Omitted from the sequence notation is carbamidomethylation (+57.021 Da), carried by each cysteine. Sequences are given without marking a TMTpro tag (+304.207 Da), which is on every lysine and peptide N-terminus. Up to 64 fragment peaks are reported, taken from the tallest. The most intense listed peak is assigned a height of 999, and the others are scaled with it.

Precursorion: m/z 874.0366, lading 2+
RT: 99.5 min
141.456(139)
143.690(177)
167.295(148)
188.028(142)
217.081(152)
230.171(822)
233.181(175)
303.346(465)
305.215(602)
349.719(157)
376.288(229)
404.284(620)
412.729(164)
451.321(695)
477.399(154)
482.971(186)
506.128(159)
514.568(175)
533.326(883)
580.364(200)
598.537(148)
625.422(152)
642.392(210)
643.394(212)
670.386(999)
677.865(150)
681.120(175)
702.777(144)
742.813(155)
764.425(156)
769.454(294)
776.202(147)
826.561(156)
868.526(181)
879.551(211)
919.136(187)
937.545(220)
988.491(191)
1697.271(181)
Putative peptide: VEHVVSVLEK (very strong, 99%)
Error: +2.8 ppm
Cleavages seen: 7 of 9
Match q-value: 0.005
Precursor neutral mass: 1746.059 Da
Residues the ladder does not order: S6-L8
Assigned peaks:
* 305.215 = tag ion
* 376.288 = a_1
* 404.284 = b_1
* 451.321 = y_1
* 533.326 = b_2
* 580.364 = y_2
* 642.392 = a_3
* 670.386 = b_3
* 769.454 = b_4
* 868.526 = b_5
* 879.551 = y_5
* 937.545 = b_6-H2O

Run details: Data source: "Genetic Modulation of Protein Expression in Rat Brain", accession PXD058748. The sample originates from Rattus norvegicus. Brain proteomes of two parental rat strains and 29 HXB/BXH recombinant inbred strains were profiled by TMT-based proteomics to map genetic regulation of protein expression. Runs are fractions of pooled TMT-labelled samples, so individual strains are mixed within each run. Experimental condition: material: whole brain. The peptides come from proteins digested with trypsin. Acquisition details: instrument Orbitrap Fusion, fragmentation HCD.